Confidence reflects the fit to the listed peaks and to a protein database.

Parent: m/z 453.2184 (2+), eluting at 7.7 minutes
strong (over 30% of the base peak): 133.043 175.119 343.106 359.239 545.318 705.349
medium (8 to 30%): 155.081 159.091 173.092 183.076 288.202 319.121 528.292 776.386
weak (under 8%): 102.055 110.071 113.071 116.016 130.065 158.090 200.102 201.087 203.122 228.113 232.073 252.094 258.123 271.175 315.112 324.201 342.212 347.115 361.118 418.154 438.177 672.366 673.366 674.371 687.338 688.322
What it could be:
* EAC[+57.0215]WALR, secure
Modifications: carbamidomethylation on C3 | Formula: C39H60N12O11S | Calculated monoisotopic mass: 904.4225 Da | Precursor mass error: -0.3 ppm | Bond coverage: 6 of 6 | Order not fixed by the main ion series: none
Labelled peaks:
102.06: a1
133.04: C(cam) immonium
158.09: y1-17
159.09: W immonium
173.09: a2
175.12: y1
183.08: b2-18
201.09: b2
232.07: internal-AC[+57.0215]
258.12: internal-WA
271.18: y2-17
288.20: y2
319.12: internal-C[+57.0215]W-28
342.21: y3-17
343.11: b3-18
347.12: internal-C[+57.0215]W
359.24: y3
361.12: b3
418.15: internal-AC[+57.0215]W
528.29: y4-17
545.32: y4
688.32: y5-17
705.35: y5
776.39: y6

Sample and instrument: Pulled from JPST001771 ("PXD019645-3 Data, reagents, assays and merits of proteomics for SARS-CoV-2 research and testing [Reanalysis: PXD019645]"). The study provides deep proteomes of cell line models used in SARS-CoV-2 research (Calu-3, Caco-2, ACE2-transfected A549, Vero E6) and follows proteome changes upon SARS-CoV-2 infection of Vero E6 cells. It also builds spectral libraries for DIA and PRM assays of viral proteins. Experimental condition: material: cells. The digesting enzyme was trypsin. Data were collected on Orbitrap Fusion Lumos.